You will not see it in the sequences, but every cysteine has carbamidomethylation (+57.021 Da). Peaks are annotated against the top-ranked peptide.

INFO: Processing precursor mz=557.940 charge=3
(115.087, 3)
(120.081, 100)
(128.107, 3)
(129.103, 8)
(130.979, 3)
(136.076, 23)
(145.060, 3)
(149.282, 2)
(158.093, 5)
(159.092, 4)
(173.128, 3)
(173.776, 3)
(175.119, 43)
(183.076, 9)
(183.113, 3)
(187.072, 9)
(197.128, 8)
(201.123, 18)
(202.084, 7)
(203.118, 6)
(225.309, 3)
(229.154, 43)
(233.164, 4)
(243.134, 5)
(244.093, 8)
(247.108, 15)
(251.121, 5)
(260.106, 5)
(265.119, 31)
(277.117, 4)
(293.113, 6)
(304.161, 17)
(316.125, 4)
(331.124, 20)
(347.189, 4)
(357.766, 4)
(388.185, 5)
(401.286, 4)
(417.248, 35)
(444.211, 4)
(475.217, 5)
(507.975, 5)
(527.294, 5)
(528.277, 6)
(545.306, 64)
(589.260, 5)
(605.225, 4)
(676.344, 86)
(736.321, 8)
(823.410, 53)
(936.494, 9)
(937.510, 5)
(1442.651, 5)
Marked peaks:
* 175.119 = y1
* 304.161 = y2
* 417.248 = y3
* 545.306 = y4
* 676.344 = y5
* 823.410 = y6
* 936.494 = y7
* 293.113 = b2
* 736.321 = b7
* 158.093 = y1-NH3
* 527.294 = y4-H2O
* 528.277 = y4-NH3
* 388.185 = b3-H2O
* 475.217 = b4-H2O
* 589.260 = b6-H2O
* 265.119 = a2
* 145.060 = int(SG)
* 173.128 = int(LS-CO)
* 183.113 = int(LS-H2O)
* 187.072 = int(GE)
* 201.123 = int(LS)
* 202.084 = int(SGG)
* 243.134 = int(EL)
* 244.093 = int(GGE)
* 260.106 = int(MQ)
* 331.124 = int(SGGE)
* 120.081 = F immonium
* 136.076 = Y immonium
First choice: EYLSGGELFMQLER - confident, 99%
Mods: none | Formula: C74H114N18O24S | Theoretical neutral mass: 1670.7974 Da | Explained intensity: 78% | Bonds covered: 8 of 13 | Protein: Ribosomal protein S6 kinase beta-1 (RPS6KB1, P23443) | Precursor neutral mass: 1670.798 Da | Stretches of unproven order: E1-Y2, L3-E7

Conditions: Sample from Homo sapiens. Ions fragmented via HCD.